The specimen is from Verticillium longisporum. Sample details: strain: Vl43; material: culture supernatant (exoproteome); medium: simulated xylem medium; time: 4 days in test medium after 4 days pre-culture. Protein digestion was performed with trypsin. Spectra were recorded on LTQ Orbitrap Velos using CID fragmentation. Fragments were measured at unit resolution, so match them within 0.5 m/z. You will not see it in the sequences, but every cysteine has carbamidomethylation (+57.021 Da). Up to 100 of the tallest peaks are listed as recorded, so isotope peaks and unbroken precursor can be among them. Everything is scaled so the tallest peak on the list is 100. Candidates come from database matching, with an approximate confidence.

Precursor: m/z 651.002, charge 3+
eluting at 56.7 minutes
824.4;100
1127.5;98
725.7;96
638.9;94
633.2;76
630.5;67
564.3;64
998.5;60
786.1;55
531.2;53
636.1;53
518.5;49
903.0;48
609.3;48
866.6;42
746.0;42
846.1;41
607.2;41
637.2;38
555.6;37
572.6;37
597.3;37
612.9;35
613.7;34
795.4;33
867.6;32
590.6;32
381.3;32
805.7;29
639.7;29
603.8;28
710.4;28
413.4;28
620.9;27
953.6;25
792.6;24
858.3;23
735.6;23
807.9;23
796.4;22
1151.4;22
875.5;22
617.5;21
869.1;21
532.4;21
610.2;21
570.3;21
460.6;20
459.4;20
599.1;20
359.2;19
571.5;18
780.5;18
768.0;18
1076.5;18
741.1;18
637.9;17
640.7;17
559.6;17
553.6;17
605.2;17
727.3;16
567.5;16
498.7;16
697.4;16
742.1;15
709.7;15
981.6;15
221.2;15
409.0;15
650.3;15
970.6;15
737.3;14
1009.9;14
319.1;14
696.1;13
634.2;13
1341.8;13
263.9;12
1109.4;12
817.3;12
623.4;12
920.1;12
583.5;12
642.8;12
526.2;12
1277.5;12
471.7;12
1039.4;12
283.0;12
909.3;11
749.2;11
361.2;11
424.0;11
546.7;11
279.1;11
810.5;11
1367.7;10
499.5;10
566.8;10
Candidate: IGEILEETLEVDQTYAK
ID confidence: 90%
Mods: none | Intensity explained: 21% | Measured neutral mass: 1949.984 Da | Order not shown by the fragments: I1-I4, E6-L9, V11-D12, Y15-A16
Ion assignments:
824.4: y7
1127.5: b10
564.3: b10(2+)
998.5: b9
786.1: b14(2+)
903.0: b16(2+)
381.3: y3
413.4: b4
953.6: y8
735.6: b13(2+)
1341.8: b12
526.2: b5